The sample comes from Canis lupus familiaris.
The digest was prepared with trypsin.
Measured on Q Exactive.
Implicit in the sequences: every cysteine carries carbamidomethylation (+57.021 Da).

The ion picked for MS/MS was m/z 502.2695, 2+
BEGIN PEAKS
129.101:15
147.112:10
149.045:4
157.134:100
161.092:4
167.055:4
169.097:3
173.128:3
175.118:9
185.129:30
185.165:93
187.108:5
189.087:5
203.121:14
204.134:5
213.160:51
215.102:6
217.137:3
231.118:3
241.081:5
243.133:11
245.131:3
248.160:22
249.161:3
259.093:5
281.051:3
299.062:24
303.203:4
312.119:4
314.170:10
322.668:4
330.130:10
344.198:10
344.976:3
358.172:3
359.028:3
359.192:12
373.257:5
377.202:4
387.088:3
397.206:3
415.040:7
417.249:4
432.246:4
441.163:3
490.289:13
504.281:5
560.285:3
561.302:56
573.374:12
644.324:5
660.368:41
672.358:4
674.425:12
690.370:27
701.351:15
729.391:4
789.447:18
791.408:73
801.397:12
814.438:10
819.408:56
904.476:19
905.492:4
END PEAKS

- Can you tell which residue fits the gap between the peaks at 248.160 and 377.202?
  The difference is 129.042, which corresponds to glutamate (E), residue mass 129.043.

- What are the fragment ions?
  147.11	y1 +K
248.16	y2 +T
377.20	y3 +E
490.29	y4 +L
690.37	y6 +EA
819.41	y7 +E
185.13	b2 +AL
314.17	b3 +E
129.10	y1-H2O
359.19	y3-H2O
672.36	y6-H2O
801.40	y7-H2O
157.13	a2
312.12	internal-EEA-H2O
330.13	internal-EEA

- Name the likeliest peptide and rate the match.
  ALEEALETK (prob. 99%)
Probable second peptide in the scan: VIMVGSGGVGK, charge 2, m/z 502.28; its peaks: y2 204.13, b2 213.16, y3 303.20, b3 344.20, y6 504.28, y7 561.30, y8 660.37, y9 791.41